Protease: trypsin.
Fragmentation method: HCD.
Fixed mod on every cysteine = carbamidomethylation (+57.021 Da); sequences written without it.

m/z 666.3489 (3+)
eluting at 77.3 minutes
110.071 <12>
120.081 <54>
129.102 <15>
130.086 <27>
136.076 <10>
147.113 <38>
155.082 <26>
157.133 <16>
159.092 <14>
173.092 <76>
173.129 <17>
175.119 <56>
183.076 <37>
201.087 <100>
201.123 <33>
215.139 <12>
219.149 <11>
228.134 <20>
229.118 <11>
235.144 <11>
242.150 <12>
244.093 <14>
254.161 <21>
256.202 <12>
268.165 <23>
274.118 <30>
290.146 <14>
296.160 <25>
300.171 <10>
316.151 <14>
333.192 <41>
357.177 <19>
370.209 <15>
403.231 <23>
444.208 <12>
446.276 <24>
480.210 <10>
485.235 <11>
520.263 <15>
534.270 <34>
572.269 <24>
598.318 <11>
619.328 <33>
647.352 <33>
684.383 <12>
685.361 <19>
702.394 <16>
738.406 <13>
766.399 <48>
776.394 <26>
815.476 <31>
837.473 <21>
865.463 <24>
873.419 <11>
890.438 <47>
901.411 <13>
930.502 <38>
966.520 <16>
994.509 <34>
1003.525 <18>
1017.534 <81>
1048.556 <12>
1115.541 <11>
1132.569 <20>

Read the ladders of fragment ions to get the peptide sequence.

Precursor at m/z 666.3489 and 3+, hence neutral mass 1996.025 Da.

y series, read from the C-terminus, starting from water plus a proton (19.018):
y1 175.119: +156.101 = R
y2 290.146: +115.027 = D
y3 403.231: +113.085 = L/I
y4 534.270: +131.039 = M
y5 647.352: +113.082 = L/I
y6 776.394: +129.042 = E
y7 890.438: +114.044 = N
y8 1003.525: +113.087 = L/I
y9 1132.569: +129.044 = E
Going from the last y ion to the whole peptide (MH+): 864.46 = an unassigned stretch

b ions read from the N-terminal end; the starting point is a proton (1.007):
b2 254.161: +253.154 = a gap consistent with P + R
b4 520.263: +266.102 = a gap consistent with E + H
b5 619.328: +99.065 = V
b6 766.399: +147.071 = F
b7 865.463: +99.064 = V
b8 994.509: +129.046 = E

The steps fix (253.154 Da)(266.102 Da)VFVELNELMLDR, where a mass stands for residues that they leave open. Read L as L or I.

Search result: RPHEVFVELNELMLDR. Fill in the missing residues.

RP weighs 253.154, for the gap of 253.154.
HE weighs 266.102, for the gap of 266.102.
Whole peptide: calculated 1996.020 Da, measured 1996.025.

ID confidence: almost certain, 99%
Peak annotations:
* 110.07 = H immonium
* 120.08 = F immonium
* 175.12 = y1
* 254.16 = b2
* 290.15 = y2
* 357.18 = internal-ELN
* 403.23 = y3
* 520.26 = b4
* 534.27 = y4
* 619.33 = b5
* 647.35 = y5
* 738.41 = a6
* 766.40 = b6
* 776.39 = y6
* 837.47 = a7
* 865.46 = b7
* 873.42 = y7-NH3
* 890.44 = y7
* 966.52 = a8
* 994.51 = b8
* 1003.53 = y8
* 1115.54 = y9-NH3
* 1132.57 = y9